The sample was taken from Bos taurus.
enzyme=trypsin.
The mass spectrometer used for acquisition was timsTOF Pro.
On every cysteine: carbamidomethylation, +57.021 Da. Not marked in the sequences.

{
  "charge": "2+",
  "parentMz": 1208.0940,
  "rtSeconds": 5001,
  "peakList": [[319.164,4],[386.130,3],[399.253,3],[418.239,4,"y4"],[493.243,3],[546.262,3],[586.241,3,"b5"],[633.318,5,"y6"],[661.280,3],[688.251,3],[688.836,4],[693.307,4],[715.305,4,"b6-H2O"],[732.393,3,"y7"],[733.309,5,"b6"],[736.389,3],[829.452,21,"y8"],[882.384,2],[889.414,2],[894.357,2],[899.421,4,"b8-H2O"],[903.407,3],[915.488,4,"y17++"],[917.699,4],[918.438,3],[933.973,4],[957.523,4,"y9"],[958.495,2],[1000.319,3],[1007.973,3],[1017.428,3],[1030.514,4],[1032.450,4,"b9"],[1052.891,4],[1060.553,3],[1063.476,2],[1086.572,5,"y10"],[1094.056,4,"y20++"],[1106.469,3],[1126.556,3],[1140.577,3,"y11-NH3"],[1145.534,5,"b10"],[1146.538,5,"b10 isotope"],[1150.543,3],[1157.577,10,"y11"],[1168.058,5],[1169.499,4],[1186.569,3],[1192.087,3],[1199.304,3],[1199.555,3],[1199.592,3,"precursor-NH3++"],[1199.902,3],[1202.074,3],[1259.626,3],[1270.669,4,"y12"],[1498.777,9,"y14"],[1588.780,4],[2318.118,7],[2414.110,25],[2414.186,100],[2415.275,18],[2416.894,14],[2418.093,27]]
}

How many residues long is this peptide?
22 residues.

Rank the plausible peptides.
* EVNENFAIDLIAEQPVSQVGSR | strong, 90%

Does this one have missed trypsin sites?
Missed cleavages: none.

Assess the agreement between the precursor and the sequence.
Calc. m/z 1208.1112, error -14.2 ppm.

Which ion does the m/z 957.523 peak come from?
You are looking at y9 at m/z 957.523, which corresponds to the last 9 residues (QPVSQVGSR), charge 1+.